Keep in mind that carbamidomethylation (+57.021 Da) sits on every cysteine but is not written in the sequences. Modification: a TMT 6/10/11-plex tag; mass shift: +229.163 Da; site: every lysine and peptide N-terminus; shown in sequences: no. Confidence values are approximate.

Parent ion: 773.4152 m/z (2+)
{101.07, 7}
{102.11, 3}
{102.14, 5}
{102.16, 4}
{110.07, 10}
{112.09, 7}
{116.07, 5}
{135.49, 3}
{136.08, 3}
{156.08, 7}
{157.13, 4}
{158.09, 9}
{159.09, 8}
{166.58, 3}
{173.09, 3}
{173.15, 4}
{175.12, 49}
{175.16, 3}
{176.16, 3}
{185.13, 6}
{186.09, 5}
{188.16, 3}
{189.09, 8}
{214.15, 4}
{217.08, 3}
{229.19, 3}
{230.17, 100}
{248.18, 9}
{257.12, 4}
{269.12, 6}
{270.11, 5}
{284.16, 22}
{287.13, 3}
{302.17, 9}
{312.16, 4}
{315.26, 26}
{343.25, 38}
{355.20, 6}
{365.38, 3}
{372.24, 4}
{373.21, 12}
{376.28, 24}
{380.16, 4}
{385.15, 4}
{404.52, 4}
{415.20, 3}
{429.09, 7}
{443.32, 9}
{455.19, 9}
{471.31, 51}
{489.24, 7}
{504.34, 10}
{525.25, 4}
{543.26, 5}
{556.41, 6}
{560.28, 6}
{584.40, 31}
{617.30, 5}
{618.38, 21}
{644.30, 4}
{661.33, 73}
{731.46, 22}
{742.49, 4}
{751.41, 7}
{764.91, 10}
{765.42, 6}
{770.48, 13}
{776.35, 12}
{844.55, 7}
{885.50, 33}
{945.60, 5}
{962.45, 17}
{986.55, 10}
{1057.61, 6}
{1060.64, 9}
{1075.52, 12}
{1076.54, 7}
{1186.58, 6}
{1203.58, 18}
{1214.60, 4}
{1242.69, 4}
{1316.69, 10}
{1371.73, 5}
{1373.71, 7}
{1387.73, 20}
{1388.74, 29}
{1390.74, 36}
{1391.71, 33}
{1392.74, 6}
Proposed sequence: LQIWDTAGQER
Estimated confidence: 65%
Close rivals: LQLWDTAGQER (35%)
Leucine and isoleucine cannot be told apart here.
Neutral mass: 1544.816 Da
Peak identities for the first candidate: Q immonium at 101.07 | R-NH3 immonium at 112.09 | y1-NH3 at 158.09 | W immonium at 159.09 | TA internal at 173.09 | y1 at 175.12 | GQ internal at 186.09 | DT-CO internal at 189.09 | DT internal at 217.08 | whole tag at 230.17 | AGQ internal at 257.12 | y2-NH3 at 287.13 | a1 at 315.26 | b1 at 343.25 | y3-NH3 at 415.20 | a2 at 443.32 | b2 at 471.31 | y4 at 489.24 | y5-NH3 at 543.26 | a3 at 556.41 | y5 at 560.28 | b3 at 584.40 | y6-NH3 at 644.30 | y6 at 661.33 | precursor-NH3 2+ at 764.91 | b4 at 770.48 | y7 at 776.35 | b5 at 885.50 | b6 at 986.55 | y9 at 1075.52 | y10 at 1203.58 | b10 at 1371.73

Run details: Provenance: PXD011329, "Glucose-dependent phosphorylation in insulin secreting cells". organism=Rattus norvegicus. The sample: strain: INS-1E; material: cell lysate; medium: Krebs-Ringer bicarbonate HEPES buffer; multiplexed conditions: high glucose 16.7 mM and low glucose 2.5 mM at 5, 30 and 60 min. Enzyme used for proteolysis: trypsin. The peptides were measured on LTQ Orbitrap Elite.